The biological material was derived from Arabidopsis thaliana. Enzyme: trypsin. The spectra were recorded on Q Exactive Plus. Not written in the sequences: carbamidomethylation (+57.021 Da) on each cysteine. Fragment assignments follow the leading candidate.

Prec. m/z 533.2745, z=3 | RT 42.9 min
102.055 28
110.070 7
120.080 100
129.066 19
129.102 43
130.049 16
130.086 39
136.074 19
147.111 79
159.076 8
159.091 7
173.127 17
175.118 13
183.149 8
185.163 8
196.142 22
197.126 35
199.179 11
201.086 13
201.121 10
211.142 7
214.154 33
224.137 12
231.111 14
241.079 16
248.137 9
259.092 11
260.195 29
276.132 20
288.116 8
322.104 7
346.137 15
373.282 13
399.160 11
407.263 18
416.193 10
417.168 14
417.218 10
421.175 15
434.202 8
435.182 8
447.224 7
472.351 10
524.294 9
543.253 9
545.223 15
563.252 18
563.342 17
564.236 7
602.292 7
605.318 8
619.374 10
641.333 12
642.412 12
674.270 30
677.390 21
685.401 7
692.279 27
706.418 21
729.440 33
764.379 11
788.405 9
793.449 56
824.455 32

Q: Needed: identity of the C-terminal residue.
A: K, lysine.

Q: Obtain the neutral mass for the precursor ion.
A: By the relation M = (m/z − 1.00728) × 3, M is 1596.802 Da.

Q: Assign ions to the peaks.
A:
147.111: y1
260.195: y2
373.282: y3
472.351: y4
619.374: y5
706.418: y6
793.449: y7
276.132: b2
434.202: b4
563.252: b5
692.279: b6
129.102: y1-H2O
130.086: y1-NH3
642.412: y6-CH4SO
346.137: b3-NH3
416.193: b4-H2O
674.270: b6-H2O
248.137: a2
159.076: internal-SA
173.127: internal-IS-CO
201.086: internal-AE
201.121: internal-IS
241.079: internal-EE-H2O
259.092: internal-EE
288.116: internal-SAE
322.104: internal-SSM[Oxidation]
421.175: internal-SSM[Oxidation]V
447.224: internal-SM[Oxidation]VL
102.055: imm E
120.080: imm F

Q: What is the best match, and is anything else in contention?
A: QFSAEEISSM[Oxidation]VLIK
How sure: confident

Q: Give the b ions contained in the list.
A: b2, b4, b5 and b6.

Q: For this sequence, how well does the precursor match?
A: The calculated m/z comes out at 533.2762, for an error of -3.3 ppm.